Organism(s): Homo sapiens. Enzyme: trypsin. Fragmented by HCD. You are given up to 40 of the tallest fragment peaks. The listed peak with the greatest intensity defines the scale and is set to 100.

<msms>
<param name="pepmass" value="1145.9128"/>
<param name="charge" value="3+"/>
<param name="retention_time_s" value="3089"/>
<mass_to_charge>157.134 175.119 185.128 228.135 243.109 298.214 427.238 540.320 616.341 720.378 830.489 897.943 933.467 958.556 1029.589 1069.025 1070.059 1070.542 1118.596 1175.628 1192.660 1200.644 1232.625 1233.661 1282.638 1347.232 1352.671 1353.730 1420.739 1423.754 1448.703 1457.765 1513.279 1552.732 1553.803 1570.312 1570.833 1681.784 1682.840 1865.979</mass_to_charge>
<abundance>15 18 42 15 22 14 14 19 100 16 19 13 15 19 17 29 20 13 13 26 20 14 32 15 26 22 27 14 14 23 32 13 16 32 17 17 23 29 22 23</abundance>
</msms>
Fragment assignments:
- 175.119: y1 +R
- 616.341: y5
- 830.489: y7 +TI
- 1029.589: y9 +AQ
- 1352.671: y11 +C[Carbamidomethyl]Y
- 1552.732: y13 +EA
- 1681.784: y14 +E
- 897.943: y15^2 +I
- 933.467: y16^2 +A
- 1069.025: y19^2 +TGL
- 1232.625: y22^2 +DLV
- 1448.703: y26^2
- 185.128: b2 +LA
- 298.214: b3 +I
- 540.320: b5 +NQ
- 1570.833: b15
- 1175.628: y10-NH3
- 1282.638: b12-NH3
- 1553.803: b15-NH3
- 1865.979: b18-H2O
- 157.134: a2
- 228.135: internal IN
- 243.109: internal NQ
Match: LAINQGM[Oxidation]EVDLVTGLAIEEAC[Carbamidomethyl]YAQTIPTKDR - fairly confident
Modified residues: oxidation on M7 and carbamidomethylation on C21
Molecular formula: C147H243N39O51S2
Theoretical neutral mass: 3434.7062 Da
Precursor mass error: +3.0 ppm
Share of listed intensity explained: 68%
Stretches of unproven order: L1-A2, N4-Q5, G6-V9, D10-V12, T13-L15, E19-A20, C21-Y22, A23-Q24, T25-I26, P27-D30